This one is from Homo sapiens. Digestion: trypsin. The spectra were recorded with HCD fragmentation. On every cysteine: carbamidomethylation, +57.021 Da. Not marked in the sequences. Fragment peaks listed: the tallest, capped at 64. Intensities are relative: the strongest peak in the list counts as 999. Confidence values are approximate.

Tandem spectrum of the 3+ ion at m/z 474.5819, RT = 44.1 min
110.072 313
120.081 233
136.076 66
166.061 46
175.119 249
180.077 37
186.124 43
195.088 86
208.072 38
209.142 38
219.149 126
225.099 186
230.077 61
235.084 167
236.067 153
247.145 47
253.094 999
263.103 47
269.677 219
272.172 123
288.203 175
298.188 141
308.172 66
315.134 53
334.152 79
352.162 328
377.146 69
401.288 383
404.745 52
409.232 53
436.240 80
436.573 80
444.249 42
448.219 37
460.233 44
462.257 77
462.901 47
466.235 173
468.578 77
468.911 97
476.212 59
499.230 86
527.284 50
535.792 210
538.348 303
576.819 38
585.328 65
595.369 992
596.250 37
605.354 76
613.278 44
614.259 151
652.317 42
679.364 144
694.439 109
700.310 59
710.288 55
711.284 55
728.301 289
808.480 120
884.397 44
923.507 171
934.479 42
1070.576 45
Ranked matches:
#1 DHVFDNVGHLIR | high, 99%
Mods: none; Molecular formula: C63H96N20O18; Explained intensity: 84%; Bonds covered: 11 of 11; Organism: Homo sapiens; Precursor neutral mass: 1420.724 Da; Residues whose order the peaks leave open: none
Peak identities: 110.072 = H immonium, 120.081 = F immonium, 175.119 = y1, 195.088 = int GH, 219.149 = int VF-CO, 225.099 = a2, 230.077 = int DN, 235.084 = b2-H2O, 247.145 = int VF, 253.094 = b2, 263.103 = int FD, 269.677 = y4^2+, 288.203 = y2, 298.188 = y5^2+, 308.172 = int GHL, 334.152 = b3-H2O, 352.162 = b3, 377.146 = int FDN, 401.288 = y3, 404.745 = y7^2+, 436.240 = y11^3+, 436.573 = y11^3+ M+1, 462.257 = y8^2+, 468.578 = precursor-H2O^3+, 468.911 = precursor-NH3^3+, 476.212 = int VFDN, 499.230 = b4, 527.284 = y9-NH3^2+, 535.792 = y9^2+, 538.348 = y4, 585.328 = y10^2+, 595.369 = y5, 596.250 = b5-H2O, 614.259 = b5, 694.439 = y6, 700.310 = a6, 710.288 = b6-H2O, 728.301 = b6, 808.480 = y7, 884.397 = b8, 923.507 = y8, 1070.576 = y9